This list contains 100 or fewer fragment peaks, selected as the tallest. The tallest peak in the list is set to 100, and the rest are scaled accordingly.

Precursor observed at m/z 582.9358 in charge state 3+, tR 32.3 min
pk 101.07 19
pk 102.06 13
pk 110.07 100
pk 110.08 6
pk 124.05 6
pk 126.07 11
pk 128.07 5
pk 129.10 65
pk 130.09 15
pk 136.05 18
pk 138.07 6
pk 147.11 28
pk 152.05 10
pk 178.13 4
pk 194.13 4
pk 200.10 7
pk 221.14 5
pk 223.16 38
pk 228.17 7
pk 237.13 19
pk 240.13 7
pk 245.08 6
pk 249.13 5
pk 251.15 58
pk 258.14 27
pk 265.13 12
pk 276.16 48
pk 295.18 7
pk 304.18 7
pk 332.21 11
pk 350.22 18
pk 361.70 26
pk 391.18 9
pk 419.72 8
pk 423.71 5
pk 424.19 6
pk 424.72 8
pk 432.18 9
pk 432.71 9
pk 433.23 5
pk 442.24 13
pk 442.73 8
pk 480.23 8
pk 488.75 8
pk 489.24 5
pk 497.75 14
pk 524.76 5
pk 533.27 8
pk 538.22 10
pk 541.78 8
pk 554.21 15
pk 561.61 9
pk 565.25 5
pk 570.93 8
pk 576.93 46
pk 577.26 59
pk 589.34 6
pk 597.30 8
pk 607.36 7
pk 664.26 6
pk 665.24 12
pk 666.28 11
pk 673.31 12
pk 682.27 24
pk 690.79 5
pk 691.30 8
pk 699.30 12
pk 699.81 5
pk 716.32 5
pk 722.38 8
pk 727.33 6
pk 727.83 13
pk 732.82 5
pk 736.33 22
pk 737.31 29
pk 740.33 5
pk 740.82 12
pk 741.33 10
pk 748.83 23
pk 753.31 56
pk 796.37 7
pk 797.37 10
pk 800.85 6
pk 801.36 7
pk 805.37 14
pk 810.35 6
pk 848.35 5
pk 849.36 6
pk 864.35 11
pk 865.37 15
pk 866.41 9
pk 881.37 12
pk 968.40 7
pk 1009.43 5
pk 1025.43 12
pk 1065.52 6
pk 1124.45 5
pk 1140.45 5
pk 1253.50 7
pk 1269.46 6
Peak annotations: 147.11 = y1 | 276.16 = y2 | 391.18 = y3 | 554.21 = y4 | 682.27 = y5 | 753.31 = y6 | 881.37 = y7 | 968.40 = y8 | 1025.43 = y9 | 1140.45 = y10 | 699.30 = y12(2+) | 748.83 = y13(2+) | 805.37 = y14(2+) | 251.15 = b2 | 350.22 = b3 | 607.36 = b5 | 304.18 = b5(2+) | 722.38 = b6 | 361.70 = b6(2+) | 497.75 = b9(2+) | 533.27 = b10(2+) | 597.30 = b11(2+) | 736.33 = b13(2+) | 800.85 = b14(2+) | 129.10 = y1-H2O | 130.09 = y1-NH3 | 258.14 = y2-H2O | 664.26 = y5-H2O | 665.24 = y5-NH3 | 864.35 = y7-NH3 | 432.18 = y7-H2O(2+) | 690.79 = y12-NH3(2+) | 740.33 = y13-NH3(2+) | 796.37 = y14-H2O(2+) | 332.21 = b3-H2O | 589.34 = b5-H2O | 295.18 = b5-H2O(2+) | 424.72 = b8-H2O(2+) | 488.75 = b9-H2O(2+) | 489.24 = b9-NH3(2+) | 524.76 = b10-NH3(2+) | 727.33 = b13-H2O(2+) | 223.16 = a2 | 576.93 = p-H2O(3+) | 577.26 = p-NH3(3+) | 200.10 = int QA | 228.17 = int VK | 245.08 = int ED | 101.07 = imm Q | 102.06 = imm E | 110.07 = imm H | 691.30 = y12-NH3(2+) isotope | 801.36 = b14(2+) isotope
Best match: HLVKEDGSQAQM[+31.9898]DEK
Estimated confidence: 90%
Molecular formula: C70H115N21O29S
Precursor mass error: -2.0 ppm
Backbone bonds with an ion: 13 of 14
Order not shown by the fragments: K4-E5

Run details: Cleavage enzyme: trypsin. Run on Orbitrap Exploris 480, fragmented with HCD.